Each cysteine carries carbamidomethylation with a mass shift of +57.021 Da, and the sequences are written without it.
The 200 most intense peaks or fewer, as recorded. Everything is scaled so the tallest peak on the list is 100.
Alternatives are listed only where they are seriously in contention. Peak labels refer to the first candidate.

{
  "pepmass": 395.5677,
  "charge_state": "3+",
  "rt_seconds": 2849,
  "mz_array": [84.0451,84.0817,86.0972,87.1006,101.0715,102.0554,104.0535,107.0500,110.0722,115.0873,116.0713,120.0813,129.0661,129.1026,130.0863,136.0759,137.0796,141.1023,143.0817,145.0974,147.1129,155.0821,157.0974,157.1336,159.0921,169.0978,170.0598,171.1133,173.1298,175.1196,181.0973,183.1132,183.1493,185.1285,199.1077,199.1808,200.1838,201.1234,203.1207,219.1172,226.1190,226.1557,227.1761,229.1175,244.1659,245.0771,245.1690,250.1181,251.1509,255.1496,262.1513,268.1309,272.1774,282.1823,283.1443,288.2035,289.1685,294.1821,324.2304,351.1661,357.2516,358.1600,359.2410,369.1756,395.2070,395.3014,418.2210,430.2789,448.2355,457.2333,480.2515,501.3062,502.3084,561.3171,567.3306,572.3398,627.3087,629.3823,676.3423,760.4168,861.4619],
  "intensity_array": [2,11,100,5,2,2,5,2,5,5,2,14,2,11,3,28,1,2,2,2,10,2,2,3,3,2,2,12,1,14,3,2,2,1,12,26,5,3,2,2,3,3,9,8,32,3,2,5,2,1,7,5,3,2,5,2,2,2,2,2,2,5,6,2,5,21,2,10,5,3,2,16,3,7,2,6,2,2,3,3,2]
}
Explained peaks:
| m/z | ion |
|---|---|
| 84.0817 | imm K-NH3 |
| 86.0972 | imm L/I |
| 87.1006 | imm L/I 13C |
| 101.0715 | internal AG-CO |
| 129.0661 | internal AG |
| 129.1026 | y1-H2O |
| 130.0863 | y1-NH3 |
| 147.1129 | y1 |
| 171.1133 | internal PT-CO |
| 173.1298 | internal SL-CO |
| 181.0973 | internal PT-H2O |
| 183.1132 | internal SL-H2O |
| 199.1077 | internal PT |
| 199.1808 | a2 |
| 200.1838 | a2 13C |
| 201.1234 | internal SL |
| 226.1557 | y2-H2O |
| 227.1761 | b2 |
| 244.1659 | y2 |
| 245.1690 | y2 13C |
| 251.1509 | y5++ |
| 324.2304 | b3 |
| 357.2516 | y3 |
| 501.3062 | y5 |
| 502.3084 | y5 13C |
| 572.3398 | y6 |
| 760.4168 | y8 |
| 861.4619 | y9 |
Possible peptides: {"LLPTSTAGSLPK": 0.99}
Theoretical neutral mass: 1183.6812 Da
Precursor error: +0.0 ppm
Matched intensity: 55%
Backbone bonds with an ion: 8 of 11
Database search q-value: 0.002
Protein: Methionine synthase (B12-independent) (Pden_1355, A1B1R3)
Position in protein: 4-15
Species: Paracoccus denitrificans
Order taken from the database: S5-T6, G8-S9

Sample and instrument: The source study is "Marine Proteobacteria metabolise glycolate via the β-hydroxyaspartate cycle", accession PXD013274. Taxon: Paracoccus denitrificans PD1222. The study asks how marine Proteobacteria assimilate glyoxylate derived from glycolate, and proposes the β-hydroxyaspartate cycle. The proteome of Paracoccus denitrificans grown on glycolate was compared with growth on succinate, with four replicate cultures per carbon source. The sample: strain: PD1222; material: cells; time: mid-exponential phase; extract: SDS lysate, tryptic peptides (SP3). The digesting enzyme was trypsin. The data come from Q Exactive.